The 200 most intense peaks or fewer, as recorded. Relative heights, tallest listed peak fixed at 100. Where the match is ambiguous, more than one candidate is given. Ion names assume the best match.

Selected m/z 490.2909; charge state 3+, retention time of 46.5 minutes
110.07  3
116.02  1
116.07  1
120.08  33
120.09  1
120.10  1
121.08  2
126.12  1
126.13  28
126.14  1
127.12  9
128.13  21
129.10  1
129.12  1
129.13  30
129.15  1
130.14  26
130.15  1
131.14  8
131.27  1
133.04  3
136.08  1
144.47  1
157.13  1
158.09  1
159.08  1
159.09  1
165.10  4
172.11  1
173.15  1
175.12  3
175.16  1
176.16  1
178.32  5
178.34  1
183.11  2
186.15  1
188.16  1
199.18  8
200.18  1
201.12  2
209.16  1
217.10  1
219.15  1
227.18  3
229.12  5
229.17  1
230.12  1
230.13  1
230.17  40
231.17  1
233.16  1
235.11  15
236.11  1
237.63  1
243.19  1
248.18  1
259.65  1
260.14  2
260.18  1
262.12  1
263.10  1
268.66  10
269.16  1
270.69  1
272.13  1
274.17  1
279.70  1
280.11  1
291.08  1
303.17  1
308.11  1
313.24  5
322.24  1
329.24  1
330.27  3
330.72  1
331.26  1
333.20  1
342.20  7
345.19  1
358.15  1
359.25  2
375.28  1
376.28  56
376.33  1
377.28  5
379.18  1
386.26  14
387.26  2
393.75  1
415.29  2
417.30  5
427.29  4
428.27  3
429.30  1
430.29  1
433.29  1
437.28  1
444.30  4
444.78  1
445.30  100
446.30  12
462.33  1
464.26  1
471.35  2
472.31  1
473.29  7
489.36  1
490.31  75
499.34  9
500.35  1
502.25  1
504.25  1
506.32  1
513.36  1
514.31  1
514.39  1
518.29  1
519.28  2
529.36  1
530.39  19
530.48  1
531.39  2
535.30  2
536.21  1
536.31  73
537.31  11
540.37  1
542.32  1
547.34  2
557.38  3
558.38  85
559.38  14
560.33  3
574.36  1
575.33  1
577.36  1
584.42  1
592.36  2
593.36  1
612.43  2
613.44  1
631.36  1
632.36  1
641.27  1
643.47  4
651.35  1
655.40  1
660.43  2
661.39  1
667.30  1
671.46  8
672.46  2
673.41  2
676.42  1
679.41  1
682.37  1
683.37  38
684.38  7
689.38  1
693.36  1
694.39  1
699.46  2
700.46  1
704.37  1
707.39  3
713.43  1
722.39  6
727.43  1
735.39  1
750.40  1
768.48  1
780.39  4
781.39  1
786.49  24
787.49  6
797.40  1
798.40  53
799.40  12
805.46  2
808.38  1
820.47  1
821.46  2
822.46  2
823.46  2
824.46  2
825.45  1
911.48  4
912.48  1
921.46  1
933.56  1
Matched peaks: 376.28 = y1+ +K[+229.1629], 536.31 = y2+ +C[+57.0215], 268.66 = y2++, 683.37 = y3+ +F, 798.40 = y4+ +D, 911.48 = y5+ +L, 445.30 = b2+ +SK[+229.1629], 558.38 = b3+ +L, 671.46 = b4+ +L, 786.49 = b5+ +D, 393.75 = b5++, 933.56 = b6+ +F, 359.25 = y1-NH3+, 519.28 = y2-NH3+, 260.14 = y2-NH3++, 780.39 = y4-H2O+, 427.29 = b2-H2O+, 428.27 = b2-NH3+, 540.37 = b3-H2O+, 270.69 = b3-H2O++, 768.48 = b5-H2O+, 417.30 = a2+, 530.39 = a3+, 643.47 = a4+, 199.18 = int. LL-CO, 201.12 = int. LD-CO, 227.18 = int. LL, 229.12 = int. LD, 235.11 = int. DF-CO, 263.10 = int. DF, 280.11 = int. FC[+57.0215]-CO, 308.11 = int. FC[+57.0215], 471.35 = int. K[+229.1629]L, 699.46 = int. K[+229.1629]LLD, 120.08 = imm(F), 133.04 = imm(C(cam)), 230.17 = cleaved tag, 126.12 = reporter ion, 126.13 = reporter ion, 126.14 = reporter ion, 127.12 = reporter ion, 128.13 = reporter ion, 129.13 = reporter ion, 130.14 = reporter ion, 131.14 = reporter ion, 121.08 = imm(F) iso1, 200.18 = int. LL-CO iso1, 231.17 = cleaved tag iso1, 236.11 = int. DF-CO iso1, 269.16 = y2++ iso1, 377.28 = y1+ iso1, 446.30 = b2+ iso1, 531.39 = a3+ iso1, 537.31 = y2+ iso1, 559.38 = b3+ iso1, 672.46 = b4+ iso1, 684.38 = y3+ iso1, 700.46 = int. K[+229.1629]LLD iso1, 781.39 = y4-H2O+ iso1, 787.49 = b5+ iso1, 799.40 = y4+ iso1
Best candidate: SK[+229.1629]LLDFC[+57.0215]K[+229.1629]
Match probability: 0.99
Alternatives: none close
Bonds covered: 6 of 7 | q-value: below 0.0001 | Residues whose order the peaks leave open: S1-K2

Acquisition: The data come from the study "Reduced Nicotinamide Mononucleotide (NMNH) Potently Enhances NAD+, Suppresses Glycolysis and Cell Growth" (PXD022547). The sample was prepared from Homo sapiens. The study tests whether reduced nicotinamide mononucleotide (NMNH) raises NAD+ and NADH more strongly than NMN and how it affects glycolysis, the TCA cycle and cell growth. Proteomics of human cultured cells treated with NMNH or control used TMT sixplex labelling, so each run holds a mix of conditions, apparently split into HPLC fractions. Experimental condition: material: cultured cells. Digestion was done with trypsin. Spectra were recorded on Orbitrap Fusion Lumos using HCD fragmentation.